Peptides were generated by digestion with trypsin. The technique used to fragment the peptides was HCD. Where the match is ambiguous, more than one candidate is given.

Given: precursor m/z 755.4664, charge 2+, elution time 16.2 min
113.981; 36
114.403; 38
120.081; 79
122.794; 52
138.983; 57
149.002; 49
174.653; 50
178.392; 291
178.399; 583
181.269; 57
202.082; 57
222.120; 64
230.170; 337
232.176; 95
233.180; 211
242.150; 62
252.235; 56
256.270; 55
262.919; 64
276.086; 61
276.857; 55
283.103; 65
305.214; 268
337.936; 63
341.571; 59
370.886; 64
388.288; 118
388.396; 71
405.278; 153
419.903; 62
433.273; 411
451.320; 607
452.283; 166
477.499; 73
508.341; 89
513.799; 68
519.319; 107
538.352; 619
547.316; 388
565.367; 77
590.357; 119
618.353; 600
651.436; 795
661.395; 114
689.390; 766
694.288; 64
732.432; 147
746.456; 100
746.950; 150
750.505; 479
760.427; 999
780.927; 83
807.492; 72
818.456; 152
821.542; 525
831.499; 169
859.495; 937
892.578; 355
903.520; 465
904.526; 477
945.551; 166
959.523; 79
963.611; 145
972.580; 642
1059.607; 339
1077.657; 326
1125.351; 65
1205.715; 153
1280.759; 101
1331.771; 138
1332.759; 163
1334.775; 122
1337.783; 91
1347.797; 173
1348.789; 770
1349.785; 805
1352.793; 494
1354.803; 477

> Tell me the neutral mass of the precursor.
1508.918 Da, from (m/z − 1.00728) × 2.

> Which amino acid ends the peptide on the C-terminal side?
Lysine, i.e. K.

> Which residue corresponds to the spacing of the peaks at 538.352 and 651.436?
Here the gap is 113.084, a match for leucine or isoleucine (L/I) with its residue mass of 113.084.

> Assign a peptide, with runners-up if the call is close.
(tmtpro)-QNAAAVLSK(tmtpro), 0.99

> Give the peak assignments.
internal AAV at 242.150; whole tag at 305.214; a1 at 405.278; b1 at 433.273; y1 at 451.320; a2 at 519.319; y2 at 538.352; b2 at 547.316; a3 at 590.357; b3 at 618.353; y3 at 651.436; a4 at 661.395; b4 at 689.390; a5 at 732.432; precursor-18(2+) at 746.456; precursor-17(2+) at 746.950; y4 at 750.505; b5 at 760.427; y5 at 821.542; a6 at 831.499; b6 at 859.495; y6 at 892.578; y7 at 963.611; b7 at 972.580; b8 at 1059.607; y8 at 1077.657

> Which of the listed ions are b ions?
b1, b2, b3, b4, b5, b6, b7 and b8.

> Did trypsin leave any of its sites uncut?
Count: 0.

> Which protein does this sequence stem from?
Putative cyclin-dependent kinase inhibitor SPL2 (SPL2, P38839), residues 114 to 122.